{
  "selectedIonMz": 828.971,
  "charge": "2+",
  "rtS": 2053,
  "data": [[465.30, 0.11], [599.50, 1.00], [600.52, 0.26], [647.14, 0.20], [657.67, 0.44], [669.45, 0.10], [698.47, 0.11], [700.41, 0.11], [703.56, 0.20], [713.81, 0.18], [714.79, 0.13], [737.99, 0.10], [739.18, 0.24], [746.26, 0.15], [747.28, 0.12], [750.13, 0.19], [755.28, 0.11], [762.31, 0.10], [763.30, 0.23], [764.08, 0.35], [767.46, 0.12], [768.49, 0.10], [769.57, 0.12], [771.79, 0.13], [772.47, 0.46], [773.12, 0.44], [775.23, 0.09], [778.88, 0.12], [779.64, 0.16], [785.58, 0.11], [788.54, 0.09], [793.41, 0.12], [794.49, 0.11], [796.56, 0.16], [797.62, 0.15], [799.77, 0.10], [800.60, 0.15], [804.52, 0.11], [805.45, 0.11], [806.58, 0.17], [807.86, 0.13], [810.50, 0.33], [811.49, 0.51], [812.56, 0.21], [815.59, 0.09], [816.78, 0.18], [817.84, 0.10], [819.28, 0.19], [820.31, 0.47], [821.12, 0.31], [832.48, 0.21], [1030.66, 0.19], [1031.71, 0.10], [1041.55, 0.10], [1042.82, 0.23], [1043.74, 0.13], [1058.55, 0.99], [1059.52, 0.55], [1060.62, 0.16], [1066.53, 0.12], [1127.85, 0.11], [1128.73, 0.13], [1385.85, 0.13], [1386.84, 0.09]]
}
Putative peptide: RDVVQAYPEVRIVL, probability 99%
Mods: none
Formula: C75H125N21O21
Bond coverage: 5 of 13
From protein: ATP-dependent RNA helicase A (DHX9, Q08211)
Protein positions: 528-541
Precursor neutral mass: 1655.927 Da
Order taken from the database: R1-D2, V3-A6, P8-E9, V10-R11, I12-L14
Explained peaks: 599.50 = y5+, 600.52 = y5+ M+1, 657.67 = b11++, 669.45 = b6+, 820.31 = prec-H2O++, 832.48 = b7+, 1041.55 = b9-NH3+ or y9-H2O+, 1058.55 = b9+, 1385.85 = y12+, 1386.84 = y12+ M+1

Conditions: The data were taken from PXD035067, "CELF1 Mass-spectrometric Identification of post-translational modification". Sampled organism(s): Homo sapiens. Sample conditions: strain: MCF-10A; material: cells, GFP-CELF1 immunoprecipitate gel band; genotype: overexpression of GFP-tagged wild-type CELF1; extract: chymotrypsin digest. The protein sample was treated with chymotrypsin for digestion. How were the spectra acquired? On Orbitrap Fusion Lumos, using CID. Low-resolution MS/MS; allow 0.5 m/z on fragment masses.